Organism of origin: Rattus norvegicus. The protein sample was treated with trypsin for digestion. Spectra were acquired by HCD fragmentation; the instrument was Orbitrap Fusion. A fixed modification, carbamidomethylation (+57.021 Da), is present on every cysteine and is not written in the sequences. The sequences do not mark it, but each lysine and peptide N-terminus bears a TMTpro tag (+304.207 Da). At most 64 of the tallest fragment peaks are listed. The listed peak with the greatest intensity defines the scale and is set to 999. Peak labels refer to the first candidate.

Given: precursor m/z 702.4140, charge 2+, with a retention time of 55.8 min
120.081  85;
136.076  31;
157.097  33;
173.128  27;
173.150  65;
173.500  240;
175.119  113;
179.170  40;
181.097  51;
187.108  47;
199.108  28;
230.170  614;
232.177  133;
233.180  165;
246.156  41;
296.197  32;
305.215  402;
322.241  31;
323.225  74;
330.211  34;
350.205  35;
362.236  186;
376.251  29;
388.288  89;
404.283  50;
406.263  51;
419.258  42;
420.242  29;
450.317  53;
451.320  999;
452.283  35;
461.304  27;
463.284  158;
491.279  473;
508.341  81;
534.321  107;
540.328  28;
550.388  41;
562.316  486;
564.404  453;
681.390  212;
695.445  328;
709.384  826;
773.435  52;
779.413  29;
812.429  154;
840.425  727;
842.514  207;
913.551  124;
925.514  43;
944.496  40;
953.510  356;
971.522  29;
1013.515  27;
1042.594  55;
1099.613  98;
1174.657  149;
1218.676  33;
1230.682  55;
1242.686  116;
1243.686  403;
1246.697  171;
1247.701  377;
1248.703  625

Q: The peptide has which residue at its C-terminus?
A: Lysine, symbol K.

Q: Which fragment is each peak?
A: 451.320 [y(1)]; 564.404 [y(2)]; 695.445 [y(3)]; 842.514 [y(4)]; 913.551 [y(5)]; 1042.594 [y(6)]; 362.236 [b(1)]; 491.279 [b(2)]; 562.316 [b(3)]; 709.384 [b(4)]; 840.425 [b(5)]; 953.510 [b(6)]; 463.284 [a(2)]; 534.321 [a(3)]; 681.390 [a(4)]; 812.429 [a(5)]; 925.514 [a(6)]; 120.081 [immonium F]; 305.215 [cleaved tag]

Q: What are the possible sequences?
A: GEAFMLK
Confidence: confident
Other candidates: none